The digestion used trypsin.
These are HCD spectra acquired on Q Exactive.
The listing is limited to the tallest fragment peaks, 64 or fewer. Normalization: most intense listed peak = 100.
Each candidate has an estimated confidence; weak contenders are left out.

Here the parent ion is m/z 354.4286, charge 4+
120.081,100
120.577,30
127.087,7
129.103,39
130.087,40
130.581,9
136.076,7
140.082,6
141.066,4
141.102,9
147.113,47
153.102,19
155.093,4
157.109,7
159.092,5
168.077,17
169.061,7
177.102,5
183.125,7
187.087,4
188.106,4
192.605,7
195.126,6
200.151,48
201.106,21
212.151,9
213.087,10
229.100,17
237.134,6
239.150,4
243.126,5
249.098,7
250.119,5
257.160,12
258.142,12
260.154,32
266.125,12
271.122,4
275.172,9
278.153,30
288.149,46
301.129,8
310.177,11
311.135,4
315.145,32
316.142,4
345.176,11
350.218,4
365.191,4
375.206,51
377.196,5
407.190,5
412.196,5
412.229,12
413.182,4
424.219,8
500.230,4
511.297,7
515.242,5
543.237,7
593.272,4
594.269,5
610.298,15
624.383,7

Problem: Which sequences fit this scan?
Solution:
  RMPDGSM[Oxidation]LVHQK - high

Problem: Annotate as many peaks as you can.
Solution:
y1-H2O 129.10
y1-NH3 130.09
y1 147.11
y2-H2O 257.16
y2-NH3 258.14
a2 260.15
b2-NH3 271.12
y2 275.17
b2 288.15
int(LVH) 350.22
int(VHQ) 365.19
y3 412.23
b4 500.23
y4 511.30
y5 624.38

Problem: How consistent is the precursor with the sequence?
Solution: The calculated m/z equals 354.4287; accordingly, the error equals -0.3 ppm.

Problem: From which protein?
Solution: Mucin-2 (Fcgbp, E9Q9C6), residues 2510 to 2521; number of other genes with the same peptide: 1.

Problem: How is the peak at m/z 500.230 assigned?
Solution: At m/z 500.230: b4, corresponding to the first 4 residues (RMPD), charge 1+.

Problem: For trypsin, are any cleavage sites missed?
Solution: missed=1; after R1.